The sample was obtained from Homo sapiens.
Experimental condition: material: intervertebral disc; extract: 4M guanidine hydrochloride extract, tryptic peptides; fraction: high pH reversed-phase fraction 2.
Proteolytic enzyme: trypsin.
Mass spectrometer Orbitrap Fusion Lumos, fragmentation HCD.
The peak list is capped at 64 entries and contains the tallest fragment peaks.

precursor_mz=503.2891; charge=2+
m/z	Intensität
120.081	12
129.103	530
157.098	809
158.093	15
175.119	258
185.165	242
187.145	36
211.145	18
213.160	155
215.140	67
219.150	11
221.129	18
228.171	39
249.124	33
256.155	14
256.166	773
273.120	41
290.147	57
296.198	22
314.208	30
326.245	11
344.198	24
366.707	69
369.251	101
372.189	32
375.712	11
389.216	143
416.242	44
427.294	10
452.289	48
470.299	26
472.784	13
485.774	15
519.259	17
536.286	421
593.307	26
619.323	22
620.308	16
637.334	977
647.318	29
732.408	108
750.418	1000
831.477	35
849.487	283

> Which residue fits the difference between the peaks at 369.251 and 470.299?
Taking the difference yields 101.048, in agreement with threonine (T), residue mass 101.048.

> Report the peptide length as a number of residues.
8 residues long.

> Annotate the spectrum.
175.119 -> y1 +R, 290.147 -> y2 +D, 389.216 -> y3 +V, 536.286 -> y4 +F, 637.334 -> y5 +T, 750.418 -> y6 +L, 375.712 -> y6^2, 849.487 -> y7 +V, 157.098 -> b1 +[+43.0058]-L, 256.166 -> b2 +V, 369.251 -> b3 +L, 470.299 -> b4 +T, 158.093 -> y1-17, 273.120 -> y2-17, 372.189 -> y3-17, 519.259 -> y4-17, 619.323 -> y5-18, 620.308 -> y5-17, 732.408 -> y6-18, 366.707 -> y6-18^2, 416.242 -> y7-18^2, 452.289 -> b4-18, 129.103 -> a1, 228.171 -> a2, 185.165 -> VL-28 internal, 187.145 -> LT-28 internal, 213.160 -> VL internal, 215.140 -> LT internal, 221.129 -> TF-28 internal, 249.124 -> TF internal, 296.198 -> VLT-18 internal, 314.208 -> VLT internal, 120.081 -> imm F

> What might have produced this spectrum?
1. [+43.0058]-LVLTFVDR	0.90

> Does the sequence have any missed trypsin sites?
None.

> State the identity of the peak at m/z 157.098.
The signal at m/z 157.098 corresponds to b1, namely the first residue (L), charge 1+.

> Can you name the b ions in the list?
b1, b2, b3 and b4.

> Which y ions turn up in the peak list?
y1, y2, y3, y4, y5, y6 and y7.